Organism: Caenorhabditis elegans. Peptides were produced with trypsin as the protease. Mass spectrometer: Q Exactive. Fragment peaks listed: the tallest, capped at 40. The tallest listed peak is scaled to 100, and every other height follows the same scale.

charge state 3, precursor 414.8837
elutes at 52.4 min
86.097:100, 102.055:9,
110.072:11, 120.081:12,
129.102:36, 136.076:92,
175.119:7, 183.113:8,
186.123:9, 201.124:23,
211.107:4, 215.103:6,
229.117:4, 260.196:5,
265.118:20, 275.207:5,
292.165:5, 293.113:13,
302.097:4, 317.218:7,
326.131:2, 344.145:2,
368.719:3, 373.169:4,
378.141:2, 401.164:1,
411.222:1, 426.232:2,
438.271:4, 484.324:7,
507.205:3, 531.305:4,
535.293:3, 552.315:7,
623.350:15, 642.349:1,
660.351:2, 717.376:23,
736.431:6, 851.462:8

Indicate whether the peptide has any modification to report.
No modifications to list.

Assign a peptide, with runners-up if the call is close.
1. YEVDIANYKK: firm

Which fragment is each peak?
| m/z | ion |
|---|---|
| 86.097 | immonium L/I |
| 102.055 | immonium E |
| 129.102 | y1-H2O |
| 136.076 | immonium Y |
| 201.124 | int EV-CO |
| 211.107 | int EV-H2O |
| 215.103 | int VD |
| 229.117 | int EV |
| 265.118 | a2 |
| 275.207 | y2 |
| 292.165 | int YK |
| 293.113 | b2 |
| 326.131 | int EVD-H2O |
| 344.145 | int EVD |
| 368.719 | y6^2 |
| 426.232 | y7^2 |
| 438.271 | y3 |
| 507.205 | b4 |
| 535.293 | y4-NH3 |
| 552.315 | y4 |
| 623.350 | y5 |
| 736.431 | y6 |
| 851.462 | y7 |

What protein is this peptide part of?
HMG box domain-containing protein (hmg-1.1, G5EFV4), residues 84 to 93.

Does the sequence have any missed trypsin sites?
Yes, 1: after K9.

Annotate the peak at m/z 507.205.
That's b4 at m/z 507.205, in other words the first 4 residues (YEVD), charge 1+.